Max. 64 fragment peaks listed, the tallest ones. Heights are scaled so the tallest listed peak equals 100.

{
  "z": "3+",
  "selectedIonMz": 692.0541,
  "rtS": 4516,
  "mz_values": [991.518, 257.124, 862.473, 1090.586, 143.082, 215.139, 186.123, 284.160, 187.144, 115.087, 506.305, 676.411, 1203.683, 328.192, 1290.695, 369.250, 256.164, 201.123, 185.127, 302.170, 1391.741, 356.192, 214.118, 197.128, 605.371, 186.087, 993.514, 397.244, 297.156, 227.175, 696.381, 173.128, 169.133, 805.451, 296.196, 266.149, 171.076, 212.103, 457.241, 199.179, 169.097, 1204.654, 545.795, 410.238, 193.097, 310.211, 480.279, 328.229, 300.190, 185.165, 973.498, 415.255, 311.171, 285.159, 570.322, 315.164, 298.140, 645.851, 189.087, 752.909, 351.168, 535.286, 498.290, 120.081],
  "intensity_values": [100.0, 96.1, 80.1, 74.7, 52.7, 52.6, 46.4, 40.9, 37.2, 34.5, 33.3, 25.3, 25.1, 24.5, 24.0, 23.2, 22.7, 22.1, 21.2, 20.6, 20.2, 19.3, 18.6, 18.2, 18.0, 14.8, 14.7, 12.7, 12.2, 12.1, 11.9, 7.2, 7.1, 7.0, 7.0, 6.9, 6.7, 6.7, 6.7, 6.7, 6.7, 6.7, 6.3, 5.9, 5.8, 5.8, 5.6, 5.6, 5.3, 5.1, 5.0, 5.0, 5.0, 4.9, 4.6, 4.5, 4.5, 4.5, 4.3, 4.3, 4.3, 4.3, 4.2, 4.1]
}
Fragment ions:
y1 185.127
y2 256.164
y3 369.250
y4 506.305
y5 605.371
y6 676.411
y7 805.451
y8 862.473
y9 991.518
y10 1090.586
y10++ 545.795
y11 1203.683
y12 1290.695
y12++ 645.851
y13 1391.741
y13++ 696.381
y14++ 752.909
b2 143.082
b3 257.124
b4 356.192
b5 457.241
b6 570.322
y9-H2O 973.498
a2 115.087
int(TS-H2O) 171.076
int(VT-CO) 173.128
int(AN) 186.087
int(NV-CO) 186.123
int(TL-CO) 187.144
int(TS) 189.087
int(TL-H2O) 197.128
int(LL-CO) 199.179
int(VT) 201.123
int(NV) 214.118
int(TL) 215.139
int(LL) 227.175
int(LTS-H2O) 284.160
int(NVT-H2O) 297.156
int(SLV) 300.190
int(LTS) 302.170
int(NVT) 315.164
int(LLTS) 415.255
Proposed peptides: {"AANVTLLTSLVEGEAVHLAR(+10)": "high, 99%"}
PTMs: a heavy SILAC label on R20
Molecular formula: C84[13C]6H154N22[15N]4O29
Calculated monoisotopic mass: 2073.1458 Da
Bonds covered: 18 of 19
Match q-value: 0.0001
Measured neutral mass: 2073.140 Da

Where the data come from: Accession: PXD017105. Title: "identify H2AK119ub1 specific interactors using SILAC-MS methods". The biological source of the sample is Homo sapiens. Sample conditions: strain: HEK293T; material: nuclear extract pull-down; extract: mononucleosome pull-down, in-gel digest; bait: H2AK119ub1 mononucleosome and unmodified H2A mononucleosome mixed. The digestion used trypsin. The mass spectrometer used was Q Exactive, with HCD as the fragmentation method.